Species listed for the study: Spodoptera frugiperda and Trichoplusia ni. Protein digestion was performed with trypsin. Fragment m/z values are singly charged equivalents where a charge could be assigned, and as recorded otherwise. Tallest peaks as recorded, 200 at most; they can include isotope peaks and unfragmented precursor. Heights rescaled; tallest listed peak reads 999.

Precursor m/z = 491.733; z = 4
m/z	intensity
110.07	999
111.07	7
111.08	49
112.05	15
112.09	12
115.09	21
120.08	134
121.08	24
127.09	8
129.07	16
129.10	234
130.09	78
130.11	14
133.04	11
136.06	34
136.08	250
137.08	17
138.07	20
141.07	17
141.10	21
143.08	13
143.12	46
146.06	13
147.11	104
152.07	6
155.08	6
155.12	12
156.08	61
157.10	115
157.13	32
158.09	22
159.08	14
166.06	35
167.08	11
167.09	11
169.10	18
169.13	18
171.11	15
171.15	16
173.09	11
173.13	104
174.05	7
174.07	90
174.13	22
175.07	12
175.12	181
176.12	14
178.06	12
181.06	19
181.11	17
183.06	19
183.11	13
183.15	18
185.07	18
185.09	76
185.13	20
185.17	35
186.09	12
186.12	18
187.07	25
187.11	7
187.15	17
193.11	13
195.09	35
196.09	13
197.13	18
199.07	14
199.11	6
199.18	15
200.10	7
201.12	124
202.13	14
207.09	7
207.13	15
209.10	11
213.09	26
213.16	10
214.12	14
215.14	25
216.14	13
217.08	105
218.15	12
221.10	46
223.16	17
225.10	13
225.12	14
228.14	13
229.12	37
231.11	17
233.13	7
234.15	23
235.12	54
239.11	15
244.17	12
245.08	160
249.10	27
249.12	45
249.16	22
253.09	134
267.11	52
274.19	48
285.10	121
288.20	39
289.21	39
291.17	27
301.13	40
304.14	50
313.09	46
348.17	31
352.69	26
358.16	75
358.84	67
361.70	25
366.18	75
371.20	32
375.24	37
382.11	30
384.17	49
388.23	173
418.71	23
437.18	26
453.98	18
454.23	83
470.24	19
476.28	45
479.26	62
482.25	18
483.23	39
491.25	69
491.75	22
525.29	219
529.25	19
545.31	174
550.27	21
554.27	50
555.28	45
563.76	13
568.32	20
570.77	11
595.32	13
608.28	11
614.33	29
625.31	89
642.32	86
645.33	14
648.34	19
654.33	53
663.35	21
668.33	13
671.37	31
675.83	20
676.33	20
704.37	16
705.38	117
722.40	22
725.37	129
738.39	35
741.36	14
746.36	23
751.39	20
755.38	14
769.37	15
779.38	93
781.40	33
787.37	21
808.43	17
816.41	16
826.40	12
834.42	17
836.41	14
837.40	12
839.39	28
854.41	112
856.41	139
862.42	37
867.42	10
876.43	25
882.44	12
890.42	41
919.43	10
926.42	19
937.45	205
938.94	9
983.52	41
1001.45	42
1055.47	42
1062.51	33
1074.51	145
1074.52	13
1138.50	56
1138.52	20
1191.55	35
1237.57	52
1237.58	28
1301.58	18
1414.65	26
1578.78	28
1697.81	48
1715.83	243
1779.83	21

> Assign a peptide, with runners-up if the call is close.
1) SPHDILYHM(+15.99)EAEHNVR (confidence 99%)

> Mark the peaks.
mz,ion
175.12,y1
274.19,y2
388.23,y3
525.29,y4
654.33,y5
725.37,y6
854.41,y7
1001.45,y8
1138.50,y9
1301.58,y10
1414.65,y11
1779.83,y14
890.42,y14 2+
938.94,y15 2+
185.09,b2
437.18,b4
550.27,b5
663.35,b6
826.40,b7
158.09,y1-NH3
371.20,y3-NH3
418.71,y7-H2O 2+
937.45,y8-CH4SO
1074.51,y9-CH4SO
1237.57,y10-CH4SO
1715.83,y14-CH4SO
167.08,b2-H2O
304.14,b3-H2O
645.33,b6-H2O
157.10,a2
366.18,internal HDI
479.26,internal HDIL
110.07,imm. H
112.09,imm. R-NH3
136.08,imm. Y
111.08,imm. H iso1
137.08,imm. Y iso1
176.12,y1 iso1

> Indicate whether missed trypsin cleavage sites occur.
Zero missed sites.

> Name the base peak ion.
For m/z 110.07, the assignment is imm. H: the immonium ion of histidine.

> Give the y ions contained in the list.
y1, y2, y3, y4, y5, y6, y7, y8, y9, y10, y11, y14 and y15.